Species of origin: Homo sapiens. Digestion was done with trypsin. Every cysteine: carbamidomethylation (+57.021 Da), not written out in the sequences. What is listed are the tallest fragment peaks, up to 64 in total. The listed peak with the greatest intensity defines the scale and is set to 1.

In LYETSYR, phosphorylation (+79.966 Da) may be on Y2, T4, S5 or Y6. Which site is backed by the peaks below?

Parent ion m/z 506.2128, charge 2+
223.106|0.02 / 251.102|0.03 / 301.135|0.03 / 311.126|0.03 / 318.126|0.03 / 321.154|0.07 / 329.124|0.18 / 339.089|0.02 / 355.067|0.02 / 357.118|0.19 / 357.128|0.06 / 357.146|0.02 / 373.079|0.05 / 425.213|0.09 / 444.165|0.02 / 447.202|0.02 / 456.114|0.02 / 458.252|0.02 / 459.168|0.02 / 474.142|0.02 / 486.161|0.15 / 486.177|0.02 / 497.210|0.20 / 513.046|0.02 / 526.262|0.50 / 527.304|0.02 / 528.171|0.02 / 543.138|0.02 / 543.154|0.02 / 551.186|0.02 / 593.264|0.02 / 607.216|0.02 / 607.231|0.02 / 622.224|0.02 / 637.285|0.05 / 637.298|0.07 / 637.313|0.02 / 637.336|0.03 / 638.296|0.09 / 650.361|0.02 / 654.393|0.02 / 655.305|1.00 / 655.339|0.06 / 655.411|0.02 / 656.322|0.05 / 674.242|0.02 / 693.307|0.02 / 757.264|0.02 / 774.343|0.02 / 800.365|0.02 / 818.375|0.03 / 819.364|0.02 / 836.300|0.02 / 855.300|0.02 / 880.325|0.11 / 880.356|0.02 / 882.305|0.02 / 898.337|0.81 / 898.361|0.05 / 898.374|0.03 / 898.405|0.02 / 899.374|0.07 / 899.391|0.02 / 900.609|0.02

Fits Y2, not T4: b2 at 357.118, y4 at 526.262 and y5 at 655.305. Ion(s) b2 at 357.118, y4 at 526.262 and y5 at 655.305: match for Y2, no match for S5. ion(s): b2 at 357.118, y4 at 526.262 and y5 at 655.305 | fits: Y2 | does not fit: Y6. LY(ph)ETSYR, with Y2 as the site.

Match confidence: 99%
Ions assigned: 223.106 -> int. SY-CO; 251.102 -> int. SY; 318.126 -> int. ETS; 321.154 -> y2-NH3; 329.124 -> a2; 355.067 -> int. Y(ph)E-H2O; 357.118 -> b2; 373.079 -> int. Y(ph)E; 425.213 -> y3; 486.161 -> b3; 497.210 -> parent-H2O++; 526.262 -> y4; 637.298 -> y5-H2O; 655.305 -> y5; 674.242 -> b5; 880.325 -> y6-H2O; 898.337 -> y6